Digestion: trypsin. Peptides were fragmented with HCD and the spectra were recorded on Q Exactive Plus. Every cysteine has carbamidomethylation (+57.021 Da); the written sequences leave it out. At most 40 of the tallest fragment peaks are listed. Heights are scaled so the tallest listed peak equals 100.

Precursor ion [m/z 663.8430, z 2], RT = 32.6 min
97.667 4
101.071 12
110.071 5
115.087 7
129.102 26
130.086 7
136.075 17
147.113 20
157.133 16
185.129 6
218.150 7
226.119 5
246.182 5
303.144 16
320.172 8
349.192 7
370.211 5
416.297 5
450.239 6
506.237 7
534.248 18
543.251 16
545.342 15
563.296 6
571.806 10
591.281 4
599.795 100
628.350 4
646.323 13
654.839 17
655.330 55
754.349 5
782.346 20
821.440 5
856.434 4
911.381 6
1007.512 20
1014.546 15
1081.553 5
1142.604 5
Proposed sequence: YRGEFEERLK
Probability correct: 0.99
Elemental formula: C59H91N17O18
Monoisotopic mass: 1325.6728 Da
Precursor mass error: -1.0 ppm
Matched intensity: 51%
Bonds covered: 6 of 9
Measured neutral mass: 1325.671 Da
Order taken from the database: Y1-R2, G3-E4, F5-E6
Assignments: 147.113 (y1 +K), 416.297 (y3 +RL), 545.342 (y4 +E), 821.440 (y6 +FE), 1007.512 (y8 +GE), 320.172 (b2 +YR), 506.237 (b4 +GE), 782.346 (b6 +FE), 911.381 (b7 +E), 534.248 (b8^2 +R), 129.102 (y1-18), 130.086 (y1-17), 303.144 (b2-17), 349.192 (a3), 754.349 (a6), 654.839 (parent-18^2), 655.330 (parent-17^2), 136.075 (imm Y)